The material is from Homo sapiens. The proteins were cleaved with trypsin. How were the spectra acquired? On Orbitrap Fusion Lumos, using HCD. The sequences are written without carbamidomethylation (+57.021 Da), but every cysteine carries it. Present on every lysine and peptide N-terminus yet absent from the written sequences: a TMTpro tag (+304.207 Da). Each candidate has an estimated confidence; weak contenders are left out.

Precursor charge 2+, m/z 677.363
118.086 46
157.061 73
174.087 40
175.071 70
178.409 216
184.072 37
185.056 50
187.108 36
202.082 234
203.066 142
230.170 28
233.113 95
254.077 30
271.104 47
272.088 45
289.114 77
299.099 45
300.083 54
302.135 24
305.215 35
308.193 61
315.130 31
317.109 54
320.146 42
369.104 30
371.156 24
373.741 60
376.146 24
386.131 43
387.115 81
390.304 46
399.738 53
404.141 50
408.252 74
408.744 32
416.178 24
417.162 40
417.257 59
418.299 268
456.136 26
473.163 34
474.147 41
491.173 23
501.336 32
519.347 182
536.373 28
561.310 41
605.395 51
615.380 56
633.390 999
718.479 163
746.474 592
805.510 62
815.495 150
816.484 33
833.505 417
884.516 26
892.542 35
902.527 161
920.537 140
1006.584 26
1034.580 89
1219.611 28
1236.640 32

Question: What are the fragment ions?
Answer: y1 118.086 | y2 233.113 | y3 320.146 | b1 418.299 | b2 519.347 | b3 633.390 | b4 746.474 | b5 833.505 | b6 920.537 | b7 1034.580 | b9 1236.640 | y3-H2O 302.135 | y4-H2O 416.178 | y4-NH3 417.162 | b2-H2O 501.336 | b3-H2O 615.380 | b5-H2O 815.495 | b5-NH3 816.484 | b6-H2O 902.527 | b9-NH3 1219.611 | a1 390.304 | a3 605.395 | a4 718.479 | a5 805.510 | a6 892.542 | a7 1006.584 | int. SS-H2O 157.061 | int. SN-CO 174.087 | int. SS 175.071 | int. SN-H2O 184.072 | int. SD-H2O 185.056 | int. SN 202.082 | int. SD 203.066 | int. SSN-H2O 271.104 | int. SSN 289.114 | int. NSD-H2O 299.099 | int. NSD 317.109 | int. SSNS 376.146 | int. SNSD 404.141 | tag ion 305.215

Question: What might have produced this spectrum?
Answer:
* LTNLSSNSDV (99%)

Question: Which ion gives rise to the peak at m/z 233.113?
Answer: The peak at m/z 233.113 is the ion y2, which here means the last 2 residues (DV), charge 1+.

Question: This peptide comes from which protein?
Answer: Trophoblast glycoprotein (TPBG, Q13641), residues 411 to 420.

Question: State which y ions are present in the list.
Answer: y1, y2 and y3.

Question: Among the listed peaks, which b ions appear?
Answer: b1, b2, b3, b4, b5, b6, b7 and b9.